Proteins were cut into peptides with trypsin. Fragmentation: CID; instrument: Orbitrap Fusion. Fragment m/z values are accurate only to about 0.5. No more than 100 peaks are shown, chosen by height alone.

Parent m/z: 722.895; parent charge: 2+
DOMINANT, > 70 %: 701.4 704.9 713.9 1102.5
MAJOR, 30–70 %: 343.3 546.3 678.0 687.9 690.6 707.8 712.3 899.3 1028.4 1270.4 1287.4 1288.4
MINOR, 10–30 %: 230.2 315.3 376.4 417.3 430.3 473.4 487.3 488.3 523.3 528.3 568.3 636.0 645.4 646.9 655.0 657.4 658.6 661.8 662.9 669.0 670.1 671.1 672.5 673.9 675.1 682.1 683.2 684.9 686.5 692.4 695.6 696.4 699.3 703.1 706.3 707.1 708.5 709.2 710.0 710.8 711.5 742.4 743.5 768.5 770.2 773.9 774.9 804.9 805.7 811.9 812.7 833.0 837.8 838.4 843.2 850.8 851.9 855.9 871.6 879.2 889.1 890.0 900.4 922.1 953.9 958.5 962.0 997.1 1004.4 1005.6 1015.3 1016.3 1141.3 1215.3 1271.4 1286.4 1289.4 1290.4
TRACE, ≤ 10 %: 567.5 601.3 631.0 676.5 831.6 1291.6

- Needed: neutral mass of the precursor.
  1443.775 Da, from (m/z − 1.00728) × 2.

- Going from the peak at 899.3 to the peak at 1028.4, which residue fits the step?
  The residue matching the gap of 129.1 is glutamate (E), residue mass 129.0.

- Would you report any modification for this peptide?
  Yes; a TMT 6/10/11-plex tag on the N-terminus.

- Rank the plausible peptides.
  [+229.1629]-LSGPSVEELER 0.99

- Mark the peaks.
  417.3 -> y3, 546.3 -> y4, 675.1 -> y5, 958.5 -> y8, 1015.3 -> y9, 1102.5 -> y10, 343.3 -> b1, 430.3 -> b2, 487.3 -> b3, 770.2 -> b6, 899.3 -> b7, 1028.4 -> b8, 1270.4 -> b10, 315.3 -> a1, 713.9 -> parent-18^2+, 900.4 -> b7 iso1, 1016.3 -> y9 iso1, 1271.4 -> b10 iso1

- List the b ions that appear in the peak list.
  b1, b2, b3, b6, b7, b8 and b10.

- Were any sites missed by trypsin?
  No missed sites.

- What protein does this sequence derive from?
  Golgi-associated PDZ and coiled-coil motif-containing protein (GOPC, Q9HD26), residues 150 to 160.

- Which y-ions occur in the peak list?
  y3, y4, y5, y8, y9 and y10.